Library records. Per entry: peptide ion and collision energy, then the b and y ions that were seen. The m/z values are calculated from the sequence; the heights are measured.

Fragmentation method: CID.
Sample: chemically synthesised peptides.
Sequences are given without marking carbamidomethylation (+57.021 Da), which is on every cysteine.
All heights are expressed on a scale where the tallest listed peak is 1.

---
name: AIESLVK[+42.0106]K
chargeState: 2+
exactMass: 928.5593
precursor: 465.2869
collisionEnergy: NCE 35
mz: [147.113,185.128,314.171,317.218,373.226,392.234,401.203,416.287,429.768,514.287,529.371,613.356,616.403,745.445,783.461]
RelativeIntensity: [0.100,0.330,0.120,0.130,0.200,0.010,0.110,0.370,0.110,0.110,0.090,0.070,0.430,1.000,0.260]
assignment: ["y1","b2","b3","y2","y6++","b7++","b4","y3","y7++","b5","y4","b6","y5","y6","b7"]

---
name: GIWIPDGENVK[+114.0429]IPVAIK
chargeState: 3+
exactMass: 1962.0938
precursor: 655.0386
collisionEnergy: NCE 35
mz: [357.192,441.792,470.276,527.355,640.439,641.380,747.420,803.962,897.001]
RelativeIntensity: [0.100,0.040,0.080,0.020,0.010,0.010,1.000,0.080,0.350]
assignment: ["b3","y7++","b4","y5","y6","y11++","y13++","y14++","y15++"]

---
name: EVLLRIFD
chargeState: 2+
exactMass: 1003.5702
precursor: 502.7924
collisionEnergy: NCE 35
mz: [229.118,281.113,342.202,388.737,394.197,436.274,438.271,455.286,550.298,611.388,663.382,724.472,776.466,871.540]
RelativeIntensity: [0.134,0.761,0.075,0.448,0.209,0.284,0.104,0.075,1.000,0.075,0.388,0.179,0.507,0.075]
assignment: ["b2","y2","b3","y6++","y3","b7++","y7++","b4","y4","b5","y5","b6","y6","b7"]

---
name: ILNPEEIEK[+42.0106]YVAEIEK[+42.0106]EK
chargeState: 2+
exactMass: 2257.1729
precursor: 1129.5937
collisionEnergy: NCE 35
mz: [341.218,446.261,567.314,575.304,575.803,685.864,688.388,696.356,721.382,725.377,781.919,809.440,817.430,846.441,888.467,910.962,938.483,959.488,987.536,1016.510,1056.541,1073.052,1108.589,1150.599,1271.652,1320.705,1370.720,1441.757,1449.747,1562.831,1570.800,1683.884,1691.874,1812.927,1820.916,1917.969,1983.032]
RelativeIntensity: [0.010,0.170,0.030,0.240,0.030,0.010,0.180,0.170,0.040,0.020,0.050,0.120,0.520,0.080,1.000,0.040,0.170,0.690,0.460,0.250,0.050,0.150,0.340,0.560,0.260,0.300,0.480,0.220,0.500,0.300,0.160,0.100,0.080,0.080,0.020,0.120,0.020]
assignment: ["b3","y3","b5","y4","y9++","b11++","y5","b6","b12++","y11++","y12++","b7","y6","y13++","y7","y14++","b8","y15++","y8","y16++","b17++","y17++","b9","y9","b10","y10","b11","b12","y11","y12","b13","b14","y13","b15","y14","y15","b16"]

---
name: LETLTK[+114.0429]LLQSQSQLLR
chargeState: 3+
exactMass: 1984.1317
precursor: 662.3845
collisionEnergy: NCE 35
mz: [201.147,243.134,288.203,308.692,344.182,372.722,400.729,401.287,416.238,457.266,480.267,513.813,529.346,536.809,558.313,577.843,593.351,616.378,621.359,685.388,714.420,728.904,744.436,764.944,792.933,800.451,821.486,831.468,849.475,872.010,906.017,913.535,936.531,959.527,1026.619,1072.611,1154.678,1241.710]
RelativeIntensity: [0.010,0.250,0.120,0.020,0.120,0.030,0.020,0.140,0.110,0.110,0.190,0.050,0.170,0.160,0.100,0.190,0.190,0.520,0.090,0.110,0.180,0.100,0.220,0.420,0.030,0.120,0.320,0.490,0.130,1.000,0.070,0.180,0.140,0.210,0.150,0.020,0.060,0.020]
assignment: ["y3++","b2","y2","y5++","b3","y6++","b6++","y3","y7++","b4","y8++","b8++","y4","y9++","b5","b9++","y10++","y5","b10++","b11++","y11++","b12++","y6","y12++","b13++","b6","y13++","y7","b14++","y14++","b15++","b7","y15++","y8","b8","y9","b9","b10"]

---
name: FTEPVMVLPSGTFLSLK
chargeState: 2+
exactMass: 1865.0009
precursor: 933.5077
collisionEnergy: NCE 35
mz: [347.229,378.166,426.745,460.313,475.219,574.287,607.381,705.328,708.429,744.928,765.451,804.396,809.450,852.483,859.974,917.480,949.535,1014.533,1062.619,1101.565,1158.586,1161.688,1259.634,1292.728,1391.797,1488.849,1519.786]
RelativeIntensity: [0.020,0.020,0.100,0.020,0.020,0.050,0.030,0.100,0.210,0.400,0.020,0.220,0.080,0.040,0.050,0.240,1.000,0.020,0.660,0.020,0.020,0.260,0.020,0.150,0.040,0.110,0.010]
assignment: ["y3","b3","y8++","y4","b4","b5","y5","b6","y6","y14++","y7","b7","y15++","y8","y16++","b8","y9","b9","y10","b10","b11","y11","b12","y12","y13","y14","b14"]

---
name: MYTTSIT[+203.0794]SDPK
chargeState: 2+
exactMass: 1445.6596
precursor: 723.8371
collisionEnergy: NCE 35
mz: [244.166,295.111,359.193,375.679,396.159,446.225,475.737,497.206,526.261,576.785,584.238,658.317,697.323,750.352,863.436,950.468,1001.450,1051.515,1088.482,1152.563,1203.509,1315.626]
RelativeIntensity: [0.750,0.370,0.140,0.040,0.360,0.270,0.090,0.100,0.020,0.100,0.220,0.170,0.530,0.720,0.620,0.700,0.250,0.420,0.010,0.780,1.000,0.030]
assignment: ["y2","b2","y3","y5++","b3","y4","y7++","b4","y8++","y9++","b5","y10++","b6","y5","y6","y7","b7","y8","b8","y9","b9","y10"]

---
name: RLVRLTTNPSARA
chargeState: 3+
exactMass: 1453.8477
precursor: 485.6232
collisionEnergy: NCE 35
mz: [251.143,263.185,317.193,319.727,370.250,404.225,420.774,465.754,477.796,501.278,526.322,569.838,605.357,615.321,716.369,817.416]
RelativeIntensity: [0.125,0.042,0.042,0.083,0.083,0.167,0.125,0.167,0.250,1.000,0.042,0.333,0.250,0.292,0.167,0.083]
assignment: ["y5++","b4++","y3","b5++","b6++","y4","b7++","y9++","b8++","y5","b9++","b10++","b11++","y6","y7","y8"]

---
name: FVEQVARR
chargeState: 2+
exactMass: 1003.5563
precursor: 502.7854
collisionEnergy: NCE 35
mz: [175.119,247.144,251.166,315.196,331.220,376.187,379.717,402.257,415.730,429.251,603.314,629.384,674.351,758.427,830.452,857.495]
RelativeIntensity: [0.459,0.341,0.024,1.000,0.035,0.118,0.424,0.282,0.012,0.694,0.118,0.071,0.035,0.188,0.835,0.165]
assignment: ["y1","b2","y4++","y5++","y2","b3","y6++","y3","b7++","y7++","b5","y5","b6","y6","b7","y7"]

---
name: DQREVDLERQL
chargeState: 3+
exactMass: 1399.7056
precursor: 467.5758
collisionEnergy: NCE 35
mz: [244.093,260.160,265.122,273.156,314.656,329.698,372.170,387.211,400.194,416.262,428.712,436.745,493.233,501.267,529.237,545.304,571.283,579.317,628.305,635.313,643.347,658.388,743.332,773.415,856.416,872.484]
RelativeIntensity: [0.090,0.020,0.040,0.020,0.310,0.480,0.600,0.160,0.070,0.570,0.470,0.050,0.190,0.020,0.220,1.000,0.130,0.410,0.320,0.580,0.030,0.420,0.370,0.350,0.050,0.020]
assignment: ["b2","y2","b4++","y4++","b5++","y5++","b6++","y6++","b3","y3","b7++","y7++","b8++","y8++","b4","y4","b9++","y9++","b5","b10++","y10++","y5","b6","y6","b7","y7"]